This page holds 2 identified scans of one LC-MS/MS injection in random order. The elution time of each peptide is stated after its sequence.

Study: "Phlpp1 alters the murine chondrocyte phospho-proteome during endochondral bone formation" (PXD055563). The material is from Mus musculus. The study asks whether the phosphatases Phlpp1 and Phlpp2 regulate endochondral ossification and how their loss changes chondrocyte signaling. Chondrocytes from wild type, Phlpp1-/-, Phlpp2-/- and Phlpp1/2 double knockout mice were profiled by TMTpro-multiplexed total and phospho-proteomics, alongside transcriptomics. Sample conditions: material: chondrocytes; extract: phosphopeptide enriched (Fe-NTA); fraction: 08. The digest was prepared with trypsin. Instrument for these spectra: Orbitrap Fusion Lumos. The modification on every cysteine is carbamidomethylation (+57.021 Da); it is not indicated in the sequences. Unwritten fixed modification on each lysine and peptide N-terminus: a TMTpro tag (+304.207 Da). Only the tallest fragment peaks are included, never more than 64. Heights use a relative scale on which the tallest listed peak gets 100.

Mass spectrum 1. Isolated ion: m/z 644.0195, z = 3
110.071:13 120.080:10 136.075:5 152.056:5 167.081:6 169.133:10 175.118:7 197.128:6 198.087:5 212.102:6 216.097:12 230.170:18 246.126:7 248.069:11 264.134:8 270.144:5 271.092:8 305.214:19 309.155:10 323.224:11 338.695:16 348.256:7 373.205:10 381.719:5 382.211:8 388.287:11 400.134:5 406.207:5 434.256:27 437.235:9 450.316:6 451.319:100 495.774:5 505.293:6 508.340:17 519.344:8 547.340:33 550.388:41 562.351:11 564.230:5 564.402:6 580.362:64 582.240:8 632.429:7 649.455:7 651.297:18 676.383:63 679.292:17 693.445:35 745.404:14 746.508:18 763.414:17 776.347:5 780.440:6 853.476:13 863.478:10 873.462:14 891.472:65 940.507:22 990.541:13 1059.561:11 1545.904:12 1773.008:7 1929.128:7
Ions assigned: 451.32 [y1 +K] | 580.36 [y2 +E] | 693.45 [y3 +L] | 853.48 [y4 +C] | 940.51 [y5 +S] | 434.26 [b1 +E] | 547.34 [b2 +L] | 676.38 [b3 +E] | 763.41 [b4 +S] | 891.47 [b5 +Q] | 990.54 [b6 +V] | 562.35 [y2-H2O] | 745.40 [b4-H2O] | 873.46 [b5-H2O] | 1059.56 [b7-H2O] | 519.34 [a2] | 863.48 [a5] | 198.09 [SQ-H2O internal] | 216.10 [SQ internal] | 248.07 [SC internal] | 305.21 [intact tag]
Interpretation: ELESQVSCLEK - confident, 99%
RT (min): 78.5

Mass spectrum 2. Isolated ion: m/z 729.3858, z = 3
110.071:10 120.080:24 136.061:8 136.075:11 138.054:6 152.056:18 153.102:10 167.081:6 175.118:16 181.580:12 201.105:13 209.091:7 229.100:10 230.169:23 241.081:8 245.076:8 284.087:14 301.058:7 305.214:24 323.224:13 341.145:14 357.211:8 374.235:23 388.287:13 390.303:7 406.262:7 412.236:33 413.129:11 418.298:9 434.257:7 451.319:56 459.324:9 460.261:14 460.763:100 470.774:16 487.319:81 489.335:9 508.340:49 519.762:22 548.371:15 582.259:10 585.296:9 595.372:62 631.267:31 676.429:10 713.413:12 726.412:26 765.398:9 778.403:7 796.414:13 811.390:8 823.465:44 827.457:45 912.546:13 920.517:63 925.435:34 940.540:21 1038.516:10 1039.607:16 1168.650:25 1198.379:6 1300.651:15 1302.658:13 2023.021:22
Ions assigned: 451.32 [y1 +K] | 508.34 [y2 +G] | 595.37 [y3 +S] | 726.41 [y4 +M] | 823.47 [y5 +P] | 412.24 [y5²⁺] | 920.52 [y6 +P] | 460.76 [y6²⁺] | 585.30 [b2 +S(ph)L] | 811.39 [b4 +PE] | 925.44 [b5 +N] | 1038.52 [b6 +I] | 487.32 [b2-H3PO4] | 713.41 [b4-H3PO4] | 827.46 [b5-H3PO4] | 940.54 [b6-H3PO4] | 1039.61 [b7-H3PO4] | 1168.65 [b8-H3PO4] | 201.11 [PM-CO internal] | 229.10 [PM internal] | 341.15 [PEN internal] | 305.21 [intact tag]
Interpretation: S(ph)LPENIVEPPMSGK - confident, 99%
RT (min): 97.2